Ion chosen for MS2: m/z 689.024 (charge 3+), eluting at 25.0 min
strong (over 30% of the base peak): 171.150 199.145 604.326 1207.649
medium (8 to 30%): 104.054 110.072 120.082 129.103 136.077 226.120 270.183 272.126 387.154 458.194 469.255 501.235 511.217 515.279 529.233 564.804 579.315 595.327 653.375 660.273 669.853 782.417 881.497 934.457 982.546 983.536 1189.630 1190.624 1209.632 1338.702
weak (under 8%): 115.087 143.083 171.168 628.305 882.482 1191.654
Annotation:
| m/z | ion |
|---|---|
| 469.255 | y4 |
| 653.375 | y6 +AI |
| 782.417 | y7 +E |
| 881.497 | y8 +V |
| 982.546 | y9 +T |
| 1207.649 | y11 +PQ |
| 604.326 | y11^2+ |
| 1338.702 | y12 +M |
| 669.853 | y12^2+ |
| 199.145 | b2 +VV |
| 270.183 | b3 +A |
| 628.305 | b7 |
| 129.103 | y1-H2O |
| 1189.630 | y11-H2O |
| 1190.624 | y11-NH3 |
| 595.327 | y11-H2O^2+ |
| 171.150 | a2 |
| 115.087 | internal AA-CO |
| 143.083 | internal AA |
| 226.120 | internal PQ |
| 272.126 | internal DGV |
| 387.154 | internal DDGV |
| 104.054 | Imm-M |
| 110.072 | Imm-H |
Candidate: VVAADDGVMPQTVEAINHAK 99%
Modifications: none | Calculated mass: 2064.0310 Da | Share of listed intensity explained: 78% | Bond coverage: 10 of 19 | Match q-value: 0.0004 | Measured neutral mass: 2064.050 Da

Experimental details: The sample derives from Desulfofundulus sp. TPOSR. Sample conditions: strain: TPOSR (DSM 110707); genome: GCF_011393055.1; material: cells; treatment: methanol (20 mM) as electron donor; time: mid-exponential phase. Enzymatic digestion was performed using trypsin. Spectra were recorded on Orbitrap Exploris 480 using HCD fragmentation.